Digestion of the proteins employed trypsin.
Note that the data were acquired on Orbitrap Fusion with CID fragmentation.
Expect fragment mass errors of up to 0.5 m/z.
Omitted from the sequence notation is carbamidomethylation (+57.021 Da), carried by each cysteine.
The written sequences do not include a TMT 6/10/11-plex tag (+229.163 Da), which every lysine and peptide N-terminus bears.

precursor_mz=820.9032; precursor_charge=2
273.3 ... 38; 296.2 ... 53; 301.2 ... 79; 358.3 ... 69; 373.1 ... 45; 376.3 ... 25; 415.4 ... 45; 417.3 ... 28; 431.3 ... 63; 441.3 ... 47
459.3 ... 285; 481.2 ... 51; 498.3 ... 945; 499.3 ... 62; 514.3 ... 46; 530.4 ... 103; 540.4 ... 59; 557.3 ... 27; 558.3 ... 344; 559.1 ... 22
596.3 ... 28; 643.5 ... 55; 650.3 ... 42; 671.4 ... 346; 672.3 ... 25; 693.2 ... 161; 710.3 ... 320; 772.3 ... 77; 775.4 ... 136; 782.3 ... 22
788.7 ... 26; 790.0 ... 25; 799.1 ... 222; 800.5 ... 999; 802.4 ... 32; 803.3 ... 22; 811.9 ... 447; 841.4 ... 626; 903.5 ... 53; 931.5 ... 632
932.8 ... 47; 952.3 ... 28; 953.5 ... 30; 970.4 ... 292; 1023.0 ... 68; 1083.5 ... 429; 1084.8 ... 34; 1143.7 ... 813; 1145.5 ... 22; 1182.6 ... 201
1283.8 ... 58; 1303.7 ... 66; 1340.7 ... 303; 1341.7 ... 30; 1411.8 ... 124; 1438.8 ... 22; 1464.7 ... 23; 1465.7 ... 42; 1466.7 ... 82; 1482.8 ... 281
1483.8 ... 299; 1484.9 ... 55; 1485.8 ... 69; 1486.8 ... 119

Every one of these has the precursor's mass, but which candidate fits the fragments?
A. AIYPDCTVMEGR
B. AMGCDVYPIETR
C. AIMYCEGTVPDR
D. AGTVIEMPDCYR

D. How many b and y ions match? 3 for A, 3 for B, 3 for C and 18 for D.

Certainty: very strong
Annotation: a1 273.3 | b1 301.2 | b2 358.3 | a3 431.3 | b3-H2O 441.3 | b3 459.3 | y3-NH3 481.2 | y3 498.3 | y3 isotope 499.3 | a4 530.4 | b4-H2O 540.4 | b4 558.3 | y4-NH3 596.3 | a5 643.5 | b5 671.4 | b5 isotope 672.3 | y5-NH3 693.2 | y5 710.3 | b6 800.5 | precursor-H2O^2 811.9 | y6 841.4 | a7 903.5 | b7 931.5 | y7-H2O 952.3 | y7 970.4 | y8 1083.5 | b9 1143.7 | y9 1182.6 | b10 1303.7 | y11 1340.7 | y11 isotope 1341.7 | a11 1438.8 | b11 1466.7